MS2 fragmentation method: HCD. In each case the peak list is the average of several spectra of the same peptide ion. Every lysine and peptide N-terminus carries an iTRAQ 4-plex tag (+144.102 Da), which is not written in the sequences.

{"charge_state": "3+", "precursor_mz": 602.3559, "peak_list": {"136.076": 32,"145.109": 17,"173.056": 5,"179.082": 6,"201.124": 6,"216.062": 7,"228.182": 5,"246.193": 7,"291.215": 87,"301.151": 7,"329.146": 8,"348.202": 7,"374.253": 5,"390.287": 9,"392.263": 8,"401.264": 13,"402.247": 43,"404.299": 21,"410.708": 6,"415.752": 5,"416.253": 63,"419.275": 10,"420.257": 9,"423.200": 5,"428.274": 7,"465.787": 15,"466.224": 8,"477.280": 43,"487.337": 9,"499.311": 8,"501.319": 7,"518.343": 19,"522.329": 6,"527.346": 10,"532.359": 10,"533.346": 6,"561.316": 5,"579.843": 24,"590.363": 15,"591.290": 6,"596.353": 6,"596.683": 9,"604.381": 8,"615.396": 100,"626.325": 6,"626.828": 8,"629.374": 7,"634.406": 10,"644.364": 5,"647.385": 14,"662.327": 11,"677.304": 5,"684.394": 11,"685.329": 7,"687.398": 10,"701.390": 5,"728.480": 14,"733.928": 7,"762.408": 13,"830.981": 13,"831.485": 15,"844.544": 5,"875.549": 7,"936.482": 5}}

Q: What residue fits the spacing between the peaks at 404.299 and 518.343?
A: Difference 114.044, in line with asparagine (N) (residue mass 114.043).

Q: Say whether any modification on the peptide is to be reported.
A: None to report.

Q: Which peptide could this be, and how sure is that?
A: WIKDVIDENIK - 99%

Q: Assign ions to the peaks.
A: 291.22 [y1] | 404.30 [y2] | 518.34 [y3] | 647.39 [y4] | 762.41 [y5] | 416.25 [b4^2] | 465.79 [b5^2] | 522.33 [b6^2] | 579.84 [b7^2] | 644.36 [b8^2] | 701.39 [b9^2] | 501.32 [y3-NH3] | 629.37 [y4-H2O] | 596.35 [p-H2O^3] | 596.68 [p-NH3^3] | 145.11 [tag ion]

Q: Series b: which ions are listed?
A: b4, b5, b6, b7, b8 and b9.